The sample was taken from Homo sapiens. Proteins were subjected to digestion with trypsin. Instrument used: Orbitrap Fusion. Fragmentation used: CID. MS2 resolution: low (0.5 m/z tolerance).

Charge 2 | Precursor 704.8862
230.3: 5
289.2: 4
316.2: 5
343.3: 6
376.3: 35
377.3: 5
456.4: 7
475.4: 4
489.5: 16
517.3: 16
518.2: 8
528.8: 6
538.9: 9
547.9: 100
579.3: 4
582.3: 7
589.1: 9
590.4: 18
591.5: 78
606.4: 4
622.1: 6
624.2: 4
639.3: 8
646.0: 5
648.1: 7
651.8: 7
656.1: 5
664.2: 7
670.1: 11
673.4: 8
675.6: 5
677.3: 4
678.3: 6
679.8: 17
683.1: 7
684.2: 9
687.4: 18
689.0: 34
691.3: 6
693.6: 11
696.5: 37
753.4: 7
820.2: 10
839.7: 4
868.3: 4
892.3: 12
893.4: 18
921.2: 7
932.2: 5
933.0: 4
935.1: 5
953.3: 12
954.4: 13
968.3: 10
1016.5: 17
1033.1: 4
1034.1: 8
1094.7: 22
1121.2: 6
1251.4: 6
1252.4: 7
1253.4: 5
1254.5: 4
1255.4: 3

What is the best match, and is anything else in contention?
* [TMT6plex]-FTLSVDVEGGR (prob. 90%)

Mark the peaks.
  289.2 y3
  517.3 y5
  591.5 b3
  678.3 b4
  892.3 b6